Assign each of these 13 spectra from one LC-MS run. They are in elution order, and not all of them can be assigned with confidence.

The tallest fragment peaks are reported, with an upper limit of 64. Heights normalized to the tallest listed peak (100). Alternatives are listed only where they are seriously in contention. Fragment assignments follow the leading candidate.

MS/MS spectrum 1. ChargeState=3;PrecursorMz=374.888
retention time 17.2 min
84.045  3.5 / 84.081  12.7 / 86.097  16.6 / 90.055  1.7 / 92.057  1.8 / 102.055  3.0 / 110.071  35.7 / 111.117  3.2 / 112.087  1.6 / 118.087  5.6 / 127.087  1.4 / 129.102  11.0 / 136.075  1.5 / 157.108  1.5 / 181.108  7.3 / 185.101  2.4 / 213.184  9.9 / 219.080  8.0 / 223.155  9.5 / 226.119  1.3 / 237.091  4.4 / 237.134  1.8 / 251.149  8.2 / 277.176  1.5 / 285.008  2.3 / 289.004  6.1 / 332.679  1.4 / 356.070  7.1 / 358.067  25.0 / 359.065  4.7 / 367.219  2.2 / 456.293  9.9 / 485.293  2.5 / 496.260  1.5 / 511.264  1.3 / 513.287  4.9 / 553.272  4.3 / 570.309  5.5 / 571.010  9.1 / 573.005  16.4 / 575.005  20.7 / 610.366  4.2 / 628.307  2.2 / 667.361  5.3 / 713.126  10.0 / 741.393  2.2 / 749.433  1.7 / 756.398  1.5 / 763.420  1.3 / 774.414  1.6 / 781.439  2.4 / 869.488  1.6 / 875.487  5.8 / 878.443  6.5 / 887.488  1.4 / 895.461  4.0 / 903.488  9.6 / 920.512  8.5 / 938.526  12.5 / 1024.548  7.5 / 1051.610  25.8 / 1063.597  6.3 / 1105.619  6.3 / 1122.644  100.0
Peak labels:
imm(E-H2O)	84.045
imm(L/I)	86.097
y1	90.055
imm(E)	102.055
imm(R-NH3)	112.087
b2++	157.108
y5++	277.176
b3-NH3	367.219
y4	456.293
a4	485.293
b4-NH3	496.260
b4	513.287
b5	570.309
y6	610.366
b6	667.361
b8-NH3	903.488
b8	920.512
precursor	1122.644
Putative peptide: RRAEGPPRLA
Certainty: 90%
Competing matches: nothing close

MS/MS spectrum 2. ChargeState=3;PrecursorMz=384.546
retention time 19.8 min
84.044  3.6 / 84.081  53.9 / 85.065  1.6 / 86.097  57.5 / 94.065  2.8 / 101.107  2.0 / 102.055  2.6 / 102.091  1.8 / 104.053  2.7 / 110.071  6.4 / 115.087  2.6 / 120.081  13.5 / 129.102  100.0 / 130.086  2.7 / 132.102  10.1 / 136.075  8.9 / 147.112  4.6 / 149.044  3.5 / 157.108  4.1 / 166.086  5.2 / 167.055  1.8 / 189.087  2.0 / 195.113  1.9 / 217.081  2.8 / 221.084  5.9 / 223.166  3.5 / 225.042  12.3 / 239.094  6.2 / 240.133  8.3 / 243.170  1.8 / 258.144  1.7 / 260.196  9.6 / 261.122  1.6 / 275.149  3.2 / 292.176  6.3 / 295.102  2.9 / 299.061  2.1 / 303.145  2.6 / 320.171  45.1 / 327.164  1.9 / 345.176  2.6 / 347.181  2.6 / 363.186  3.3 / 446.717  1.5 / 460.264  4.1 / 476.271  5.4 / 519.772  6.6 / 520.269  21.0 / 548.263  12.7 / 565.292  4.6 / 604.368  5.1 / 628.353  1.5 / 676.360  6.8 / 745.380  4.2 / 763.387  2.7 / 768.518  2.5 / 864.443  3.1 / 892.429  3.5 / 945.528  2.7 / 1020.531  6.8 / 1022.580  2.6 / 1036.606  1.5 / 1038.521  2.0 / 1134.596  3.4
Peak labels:
imm(E-H2O)	84.044
imm(K-NH3)	84.081
imm(L/I)	86.097
imm(K)	101.107
imm(E)	102.055
imm(M)	104.053
y1	132.102
imm(Y)	136.075
y2-NH3	243.170
y2	260.196
a2	292.176
b2-NH3	303.145
b2	320.171
int. KSE-H2O	327.164
int. KSE	345.176
b7++	446.717
y4	476.271
a4	520.269
b4	548.263
y5	604.368
b5	676.360
b6-H2O	745.380
b6	763.387
a7	864.443
b7	892.429
b8	1020.531
Putative peptide: RYPMKSEKI
Certainty: 99%
Competing matches: nothing close

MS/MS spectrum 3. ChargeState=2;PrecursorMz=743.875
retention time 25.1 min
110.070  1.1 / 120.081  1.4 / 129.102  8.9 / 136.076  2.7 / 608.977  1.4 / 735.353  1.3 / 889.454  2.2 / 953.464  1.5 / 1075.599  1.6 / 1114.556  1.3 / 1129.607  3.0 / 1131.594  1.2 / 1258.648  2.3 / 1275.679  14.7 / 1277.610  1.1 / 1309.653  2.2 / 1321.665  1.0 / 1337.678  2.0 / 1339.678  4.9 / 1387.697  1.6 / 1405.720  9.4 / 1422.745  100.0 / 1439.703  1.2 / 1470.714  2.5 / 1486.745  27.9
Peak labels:
imm(F)	120.081
imm(Y)	136.076
precursor-NH3++	735.353
y7	953.464
b9-CH4SO	1129.607
y9-CH4SO	1131.594
b10	1321.665
precursor	1486.745
Putative peptide: KYLEERAM(+15.99)RQF
Certainty: 60%
Competing matches: nothing close

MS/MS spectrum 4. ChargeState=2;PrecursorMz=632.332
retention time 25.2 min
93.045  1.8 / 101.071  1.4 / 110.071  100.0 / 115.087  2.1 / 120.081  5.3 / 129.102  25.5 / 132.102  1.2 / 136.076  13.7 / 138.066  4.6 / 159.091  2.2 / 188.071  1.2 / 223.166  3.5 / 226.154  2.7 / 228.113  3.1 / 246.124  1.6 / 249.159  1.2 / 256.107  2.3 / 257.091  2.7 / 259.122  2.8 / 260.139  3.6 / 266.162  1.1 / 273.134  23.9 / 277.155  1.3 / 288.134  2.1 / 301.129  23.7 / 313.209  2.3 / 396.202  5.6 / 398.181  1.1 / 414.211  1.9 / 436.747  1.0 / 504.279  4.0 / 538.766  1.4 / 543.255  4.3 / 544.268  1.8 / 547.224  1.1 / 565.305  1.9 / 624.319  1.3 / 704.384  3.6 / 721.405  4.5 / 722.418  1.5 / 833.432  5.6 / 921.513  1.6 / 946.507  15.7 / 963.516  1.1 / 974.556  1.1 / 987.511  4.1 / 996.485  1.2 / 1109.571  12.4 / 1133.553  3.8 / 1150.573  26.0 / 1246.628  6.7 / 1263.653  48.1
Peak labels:
imm(H)	110.071
y1	132.102
imm(Y)	136.076
a2	273.134
y2-H2O	277.155
b2	301.129
int. RR	313.209
b3-H2O	396.202
b3	414.211
b4	543.255
y4	565.305
y5-NH3	704.384
y5	721.405
y6-NH3	833.432
y7-NH3	946.507
y8-NH3	1109.571
precursor	1263.653
Putative peptide: HYLERRNYI
Certainty: 99%
Competing matches: nothing close

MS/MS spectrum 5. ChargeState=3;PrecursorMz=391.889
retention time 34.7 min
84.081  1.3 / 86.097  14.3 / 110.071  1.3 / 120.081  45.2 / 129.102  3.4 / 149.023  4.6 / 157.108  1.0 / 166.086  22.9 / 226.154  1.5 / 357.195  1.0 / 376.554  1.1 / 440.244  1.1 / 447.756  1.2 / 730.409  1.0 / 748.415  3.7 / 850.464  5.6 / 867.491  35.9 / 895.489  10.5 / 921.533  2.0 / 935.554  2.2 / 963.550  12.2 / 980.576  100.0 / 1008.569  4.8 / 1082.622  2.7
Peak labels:
imm(K-NH3)	84.081
imm(L/I)	86.097
imm(F)	120.081
y1	166.086
b6-H2O	730.409
b6	748.415
a7	867.491
b7	895.489
a8	980.576
b8	1008.569
Putative peptide: RYSRKGFLF
Certainty: 90%
Competing matches: nothing close

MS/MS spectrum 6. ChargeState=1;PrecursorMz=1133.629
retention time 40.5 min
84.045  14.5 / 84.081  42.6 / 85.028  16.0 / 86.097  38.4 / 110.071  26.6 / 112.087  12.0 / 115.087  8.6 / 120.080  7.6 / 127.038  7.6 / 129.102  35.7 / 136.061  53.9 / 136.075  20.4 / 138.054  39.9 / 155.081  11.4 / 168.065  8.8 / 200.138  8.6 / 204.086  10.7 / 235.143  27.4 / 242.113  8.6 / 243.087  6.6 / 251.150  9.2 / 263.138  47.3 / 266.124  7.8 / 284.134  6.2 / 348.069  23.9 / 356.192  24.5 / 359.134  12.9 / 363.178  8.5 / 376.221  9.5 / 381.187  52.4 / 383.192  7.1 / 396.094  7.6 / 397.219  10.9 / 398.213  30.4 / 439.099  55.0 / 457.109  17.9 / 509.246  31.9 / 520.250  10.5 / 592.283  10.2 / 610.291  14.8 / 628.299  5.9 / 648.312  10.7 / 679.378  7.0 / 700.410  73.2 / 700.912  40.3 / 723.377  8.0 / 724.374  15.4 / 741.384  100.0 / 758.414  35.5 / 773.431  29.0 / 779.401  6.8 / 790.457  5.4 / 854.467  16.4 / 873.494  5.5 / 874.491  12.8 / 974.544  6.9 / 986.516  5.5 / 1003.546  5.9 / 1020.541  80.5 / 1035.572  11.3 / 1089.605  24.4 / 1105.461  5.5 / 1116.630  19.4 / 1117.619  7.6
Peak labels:
imm(Q-NH3)	84.045
imm(L/I)	86.097
imm(R-NH3)	112.087
imm(Y)	136.075
a2	235.143
int. PGS	242.113
b2	263.138
b3	376.221
int. PGSR	398.213
y7-NH3	741.384
y7	758.414
b7	773.431
y8-NH3	854.467
Putative peptide: VYLPGSRQTL
Certainty: 90%
Competing matches: nothing close

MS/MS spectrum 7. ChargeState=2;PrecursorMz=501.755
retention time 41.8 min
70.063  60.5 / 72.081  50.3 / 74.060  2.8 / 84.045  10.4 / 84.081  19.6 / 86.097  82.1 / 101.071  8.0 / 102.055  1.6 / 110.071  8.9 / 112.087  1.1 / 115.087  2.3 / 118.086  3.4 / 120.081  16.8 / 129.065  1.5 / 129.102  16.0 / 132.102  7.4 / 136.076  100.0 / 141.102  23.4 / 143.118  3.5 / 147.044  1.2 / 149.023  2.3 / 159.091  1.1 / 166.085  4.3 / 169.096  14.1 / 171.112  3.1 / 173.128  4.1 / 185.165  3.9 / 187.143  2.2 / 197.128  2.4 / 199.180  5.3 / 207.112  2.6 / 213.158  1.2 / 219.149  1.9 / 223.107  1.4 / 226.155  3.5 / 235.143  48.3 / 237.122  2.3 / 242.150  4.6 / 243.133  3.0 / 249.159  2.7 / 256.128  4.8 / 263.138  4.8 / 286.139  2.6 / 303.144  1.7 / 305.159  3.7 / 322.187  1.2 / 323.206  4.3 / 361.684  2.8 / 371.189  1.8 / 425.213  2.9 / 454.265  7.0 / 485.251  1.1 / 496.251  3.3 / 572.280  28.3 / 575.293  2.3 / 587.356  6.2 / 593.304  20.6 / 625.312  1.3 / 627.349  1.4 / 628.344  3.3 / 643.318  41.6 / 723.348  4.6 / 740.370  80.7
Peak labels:
imm(V)	72.081
imm(R-NH3)	112.087
imm(F)	120.081
imm(Y)	136.076
int. PA-CO	141.102
y1	166.085
int. PA	169.096
a2	235.143
int. PAS	256.128
b2	263.138
y2-NH3	305.159
y2	322.187
y6-H2O++	361.684
y3	485.251
y4	572.280
int. PASYR	575.293
y5-H2O	625.312
y5	643.318
y6-NH3	723.348
y6	740.370
Putative peptide: VYPASYRF
Certainty: 99%
Competing matches: nothing close

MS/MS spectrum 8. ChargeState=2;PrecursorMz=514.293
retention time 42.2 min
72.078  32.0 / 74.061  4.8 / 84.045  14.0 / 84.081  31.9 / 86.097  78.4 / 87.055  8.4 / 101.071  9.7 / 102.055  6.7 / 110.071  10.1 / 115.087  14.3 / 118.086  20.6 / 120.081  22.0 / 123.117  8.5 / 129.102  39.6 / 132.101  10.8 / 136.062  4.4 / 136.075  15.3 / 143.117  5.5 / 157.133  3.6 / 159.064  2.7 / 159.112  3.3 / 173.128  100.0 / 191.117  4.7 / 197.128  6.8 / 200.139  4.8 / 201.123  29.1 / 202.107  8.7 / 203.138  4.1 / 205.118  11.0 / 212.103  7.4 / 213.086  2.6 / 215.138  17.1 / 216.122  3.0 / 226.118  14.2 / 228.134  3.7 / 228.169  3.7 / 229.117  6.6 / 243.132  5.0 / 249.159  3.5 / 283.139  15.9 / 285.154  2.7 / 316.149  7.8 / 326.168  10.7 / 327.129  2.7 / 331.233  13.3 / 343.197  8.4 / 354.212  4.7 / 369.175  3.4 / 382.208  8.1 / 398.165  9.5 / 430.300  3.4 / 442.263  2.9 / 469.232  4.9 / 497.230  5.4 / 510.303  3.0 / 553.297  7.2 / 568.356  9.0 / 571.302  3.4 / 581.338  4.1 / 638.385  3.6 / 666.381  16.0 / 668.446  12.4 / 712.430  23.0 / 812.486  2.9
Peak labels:
imm(K-NH3)	84.081
imm(L/I)	86.097
imm(N)	87.055
y1	132.101
a2	173.128
b2	201.123
y2	203.138
int. PNA	283.139
int. NAV	285.154
b3	316.149
int. LDP	326.168
int. DPN	327.129
y3	331.233
int. PNAV	382.208
int. DPNA	398.165
y4	430.300
int. PNAVK	510.303
int. PNAVKA	581.338
y7	712.430
Putative peptide: SLDPNAVKAL
Certainty: 99%
Competing matches: nothing close

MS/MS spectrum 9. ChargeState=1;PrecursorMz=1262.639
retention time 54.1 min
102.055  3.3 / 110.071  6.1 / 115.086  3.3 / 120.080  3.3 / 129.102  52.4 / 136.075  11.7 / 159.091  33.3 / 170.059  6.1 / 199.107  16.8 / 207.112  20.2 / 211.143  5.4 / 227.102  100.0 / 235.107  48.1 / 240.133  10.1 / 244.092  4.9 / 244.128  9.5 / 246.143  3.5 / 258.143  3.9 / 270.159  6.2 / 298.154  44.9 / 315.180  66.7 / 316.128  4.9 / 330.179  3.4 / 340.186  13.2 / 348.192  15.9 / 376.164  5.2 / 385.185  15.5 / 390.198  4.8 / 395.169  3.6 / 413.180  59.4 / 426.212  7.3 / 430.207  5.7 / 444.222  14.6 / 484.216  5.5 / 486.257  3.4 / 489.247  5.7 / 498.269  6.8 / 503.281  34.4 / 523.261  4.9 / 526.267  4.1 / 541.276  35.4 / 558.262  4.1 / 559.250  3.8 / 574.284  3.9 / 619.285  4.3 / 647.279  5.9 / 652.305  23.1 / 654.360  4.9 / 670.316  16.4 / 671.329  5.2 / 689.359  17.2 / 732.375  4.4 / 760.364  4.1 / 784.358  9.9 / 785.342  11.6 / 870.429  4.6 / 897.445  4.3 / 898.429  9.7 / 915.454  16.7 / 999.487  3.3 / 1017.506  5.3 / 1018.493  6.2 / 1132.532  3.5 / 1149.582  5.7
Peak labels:
imm(E)	102.055
imm(Y)	136.075
imm(W)	159.091
a2	207.112
b2	235.107
y2	246.143
int. LPE	340.186
b3	348.192
int. PEW-H2O	395.169
int. PEW	413.180
int. EWK-H2O	426.212
int. EWK	444.222
y4	503.281
int. LPEW	526.267
int. PEWK	541.276
int. WKEN	558.262
b5	574.284
int. PEWKE	670.316
y5	689.359
a6	732.375
b6	760.364
int. PEWKEN	784.358
y7-H2O	897.445
y7-NH3	898.429
y7	915.454
b8-H2O	999.487
b8	1017.506
Putative peptide: AYLPEWKENI
Certainty: 99%
Competing matches: nothing close

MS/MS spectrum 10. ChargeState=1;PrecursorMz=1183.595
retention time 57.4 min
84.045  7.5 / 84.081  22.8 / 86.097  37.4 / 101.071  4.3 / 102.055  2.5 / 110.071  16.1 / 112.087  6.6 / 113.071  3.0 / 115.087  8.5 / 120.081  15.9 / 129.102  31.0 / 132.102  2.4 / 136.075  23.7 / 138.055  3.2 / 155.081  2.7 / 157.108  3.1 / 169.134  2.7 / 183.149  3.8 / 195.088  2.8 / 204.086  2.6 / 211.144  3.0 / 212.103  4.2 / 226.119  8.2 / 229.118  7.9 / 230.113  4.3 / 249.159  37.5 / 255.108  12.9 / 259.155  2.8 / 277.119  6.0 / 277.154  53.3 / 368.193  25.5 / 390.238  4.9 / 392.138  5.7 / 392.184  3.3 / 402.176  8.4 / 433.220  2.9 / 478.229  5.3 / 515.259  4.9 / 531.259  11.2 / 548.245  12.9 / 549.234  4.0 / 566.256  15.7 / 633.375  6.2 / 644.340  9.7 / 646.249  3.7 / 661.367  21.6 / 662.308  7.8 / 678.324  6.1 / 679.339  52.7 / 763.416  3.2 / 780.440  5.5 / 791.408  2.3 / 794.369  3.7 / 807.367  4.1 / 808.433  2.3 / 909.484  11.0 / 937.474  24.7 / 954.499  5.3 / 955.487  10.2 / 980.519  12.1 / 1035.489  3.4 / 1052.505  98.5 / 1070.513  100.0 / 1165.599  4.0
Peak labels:
imm(E-H2O)	84.045
imm(L/I)	86.097
imm(E)	102.055
imm(R-NH3)	112.087
imm(F)	120.081
y1	132.102
imm(Y)	136.075
y2-H2O	229.118
a2	249.159
int. FE	277.119
b2	277.154
b3	390.238
int. YID	392.184
int. RFE	433.220
int. DRFE	548.245
a5	633.375
b5-NH3	644.340
b5	661.367
y5-NH3	662.308
y5	679.339
a6	780.440
b6-NH3	791.408
y6	794.369
b6	808.433
a7	909.484
b7	937.474
b8	1052.505
y8	1070.513
Putative peptide: IYIDRFEDL
Certainty: 99%
Competing matches: nothing close

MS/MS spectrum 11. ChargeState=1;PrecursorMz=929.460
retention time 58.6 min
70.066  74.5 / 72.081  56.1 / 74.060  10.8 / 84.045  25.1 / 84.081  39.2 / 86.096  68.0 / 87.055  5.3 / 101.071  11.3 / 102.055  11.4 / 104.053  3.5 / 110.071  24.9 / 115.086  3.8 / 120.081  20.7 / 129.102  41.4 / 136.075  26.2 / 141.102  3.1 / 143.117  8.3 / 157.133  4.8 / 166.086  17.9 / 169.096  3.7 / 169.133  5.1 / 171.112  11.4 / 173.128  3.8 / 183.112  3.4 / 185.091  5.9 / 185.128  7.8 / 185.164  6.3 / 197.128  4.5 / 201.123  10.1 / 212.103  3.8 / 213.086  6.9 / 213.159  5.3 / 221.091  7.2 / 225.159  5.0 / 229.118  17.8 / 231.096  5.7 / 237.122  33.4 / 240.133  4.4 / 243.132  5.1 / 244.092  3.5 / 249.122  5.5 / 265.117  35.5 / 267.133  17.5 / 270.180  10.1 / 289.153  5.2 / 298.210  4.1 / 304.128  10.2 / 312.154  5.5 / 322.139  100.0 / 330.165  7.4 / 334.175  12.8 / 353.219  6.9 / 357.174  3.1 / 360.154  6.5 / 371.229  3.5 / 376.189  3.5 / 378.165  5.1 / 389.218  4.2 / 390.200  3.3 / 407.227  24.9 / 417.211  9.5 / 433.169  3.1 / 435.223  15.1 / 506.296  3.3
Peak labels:
imm(V)	72.081
a1	74.060
imm(E-H2O)	84.045
imm(L/I)	86.096
imm(E)	102.055
imm(F)	120.081
imm(Y)	136.075
int. GL-CO	143.117
y1	166.086
int. GL	171.112
int. LV-CO	185.164
int. VE-CO	201.123
int. ET-H2O	213.086
int. LV	213.159
int. YG	221.091
int. VE	229.118
int. ET	231.096
a2	237.122
y2-H2O	249.122
b2	265.117
y2	267.133
int. GLV	270.180
int. VET-H2O	312.154
b3	322.139
int. VET	330.165
int. YGL	334.175
y3-H2O	378.165
a4	407.227
b4-H2O	417.211
b4	435.223
Putative peptide: TYGLVETF
Certainty: 99%
Competing matches: nothing close

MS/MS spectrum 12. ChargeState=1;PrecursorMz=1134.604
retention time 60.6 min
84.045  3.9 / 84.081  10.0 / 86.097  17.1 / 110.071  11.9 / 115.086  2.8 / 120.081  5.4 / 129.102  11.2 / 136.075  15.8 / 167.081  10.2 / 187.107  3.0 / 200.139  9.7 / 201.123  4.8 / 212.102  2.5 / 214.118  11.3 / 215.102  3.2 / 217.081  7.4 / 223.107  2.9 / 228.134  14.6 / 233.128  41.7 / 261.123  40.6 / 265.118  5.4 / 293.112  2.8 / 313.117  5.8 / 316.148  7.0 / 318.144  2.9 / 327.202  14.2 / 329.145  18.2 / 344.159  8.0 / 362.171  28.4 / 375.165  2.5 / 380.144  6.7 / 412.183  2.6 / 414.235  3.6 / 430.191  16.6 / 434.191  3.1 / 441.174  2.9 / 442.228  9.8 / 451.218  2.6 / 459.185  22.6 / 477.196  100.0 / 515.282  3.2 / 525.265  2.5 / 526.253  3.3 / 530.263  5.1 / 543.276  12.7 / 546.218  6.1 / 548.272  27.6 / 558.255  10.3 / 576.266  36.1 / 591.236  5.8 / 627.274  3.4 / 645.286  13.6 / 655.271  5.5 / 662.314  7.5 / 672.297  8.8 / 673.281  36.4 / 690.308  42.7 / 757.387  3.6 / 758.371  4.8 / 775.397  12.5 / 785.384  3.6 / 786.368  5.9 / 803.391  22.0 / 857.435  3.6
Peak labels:
imm(L/I)	86.097
imm(Y)	136.075
int. DV-CO	187.107
int. NI-CO	200.139
int. VT	201.123
int. VN	214.118
int. DV	215.102
int. TD	217.081
int. NI	228.134
a2	233.128
b2	261.123
int. YT	265.118
int. TDV	316.148
int. VNI	327.202
int. DVN	329.145
b3	362.171
int. YTD	380.144
int. TDVN	430.191
int. DVNI	442.228
b4	477.196
a5	548.272
b5-H2O	558.255
b5	576.266
a6	662.314
b6-H2O	672.297
b6-NH3	673.281
b6	690.308
a7	775.397
b7-H2O	785.384
b7-NH3	786.368
b7	803.391
Putative peptide: PYTDVNIVTI
Certainty: 99%
Competing matches: nothing close

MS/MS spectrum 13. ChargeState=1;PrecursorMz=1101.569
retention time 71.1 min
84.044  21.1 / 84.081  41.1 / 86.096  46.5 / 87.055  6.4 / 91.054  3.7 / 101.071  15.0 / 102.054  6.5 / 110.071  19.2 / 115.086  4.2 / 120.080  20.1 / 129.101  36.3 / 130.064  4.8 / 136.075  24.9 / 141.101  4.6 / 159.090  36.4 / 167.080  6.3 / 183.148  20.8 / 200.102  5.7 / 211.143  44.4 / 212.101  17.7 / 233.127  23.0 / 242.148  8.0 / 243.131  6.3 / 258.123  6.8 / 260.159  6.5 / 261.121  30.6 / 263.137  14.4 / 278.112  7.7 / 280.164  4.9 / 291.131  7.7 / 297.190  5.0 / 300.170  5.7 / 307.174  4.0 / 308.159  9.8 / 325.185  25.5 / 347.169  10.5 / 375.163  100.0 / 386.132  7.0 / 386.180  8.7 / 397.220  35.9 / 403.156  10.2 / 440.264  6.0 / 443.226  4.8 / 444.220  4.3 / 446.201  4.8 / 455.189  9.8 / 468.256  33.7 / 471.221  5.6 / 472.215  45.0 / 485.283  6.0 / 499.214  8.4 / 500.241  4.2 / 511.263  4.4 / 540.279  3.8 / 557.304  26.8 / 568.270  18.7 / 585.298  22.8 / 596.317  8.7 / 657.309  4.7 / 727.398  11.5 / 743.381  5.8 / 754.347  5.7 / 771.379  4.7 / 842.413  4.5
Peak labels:
imm(Q-NH3)	84.044
imm(L/I)	86.096
imm(N)	87.055
imm(Q)	101.071
imm(Y)	136.075
imm(W)	159.090
int. PL-CO	183.148
int. AQ	200.102
int. PL	211.143
int. NP	212.101
a2	233.127
y2-H2O	242.148
int. WA	258.123
y2	260.159
b2	261.121
int. YN	278.112
int. LW	300.170
int. NPL	325.185
a3	347.169
b3	375.163
int. WAQ	386.180
int. PLW	397.220
a4	444.220
b4-NH3	455.189
int. PLWA	468.256
b4	472.215
int. NPLW	511.263
a5	557.304
b5-NH3	568.270
b5	585.298
int. PLWAQ	596.317
a6	743.381
b6-NH3	754.347
b6	771.379
b7	842.413
Putative peptide: PYNPLWAQL
Certainty: 99%
Competing matches: nothing close

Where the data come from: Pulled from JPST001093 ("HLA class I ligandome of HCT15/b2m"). The sample was prepared from Homo sapiens. Immunopeptidomics study profiling the HLA class I ligandome (peptides presented by HLA class I) of the colorectal cancer cell line HCT15 carrying beta-2-microglobulin (HCT15/b2m). HLA class I complexes were immunoprecipitated with the W6/32 antibody and the eluted peptides analysed by LC-MS/MS; a single run is deposited. The samples were not digested with a protease. Data were collected on Q Exactive.